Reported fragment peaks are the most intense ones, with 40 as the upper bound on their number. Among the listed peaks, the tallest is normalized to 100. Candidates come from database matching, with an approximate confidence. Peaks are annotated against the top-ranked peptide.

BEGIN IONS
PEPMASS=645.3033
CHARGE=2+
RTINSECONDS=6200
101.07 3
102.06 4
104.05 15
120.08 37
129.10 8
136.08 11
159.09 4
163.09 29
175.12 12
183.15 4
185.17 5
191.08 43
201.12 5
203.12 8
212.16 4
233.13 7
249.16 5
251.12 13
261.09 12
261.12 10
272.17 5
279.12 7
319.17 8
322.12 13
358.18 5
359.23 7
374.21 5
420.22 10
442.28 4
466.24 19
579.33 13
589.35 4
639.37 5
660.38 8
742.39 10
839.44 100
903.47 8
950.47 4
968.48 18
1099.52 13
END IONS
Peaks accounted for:
102.06,imm. E
104.05,imm. M
120.08,imm. F
136.08,imm. Y
163.09,a1+
175.12,y1+
191.08,b1+
233.13,int(PY-CO)
261.09,int(ME)
261.12,int(PY)
319.17,y3+
322.12,b2+
374.21,int(PYI)
420.22,y7++
466.24,y4+
579.33,y5+
742.39,y6+
839.44,y7+
950.47,y8-H2O+
968.48,y8+
1099.52,y9+
Interpretation: [Carbamyl]-FMEPYIFGSR (confident, 99%)
Calculated mass: 1288.5910 Da
Protein match: Small ribosomal subunit protein uS2m (MRPS2, Q9Y399)
Location: 101-110
Species: Homo sapiens
Measured neutral mass: 1288.592 Da
Order not fixed by the main ion series: G8-S9

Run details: The biological source of the sample is Homo sapiens. Sample conditions: material: bladder tissue; method: LC-MS/MS, Q Exactive HF. The protein sample was treated with trypsin for digestion. The method of fragmentation was HCD.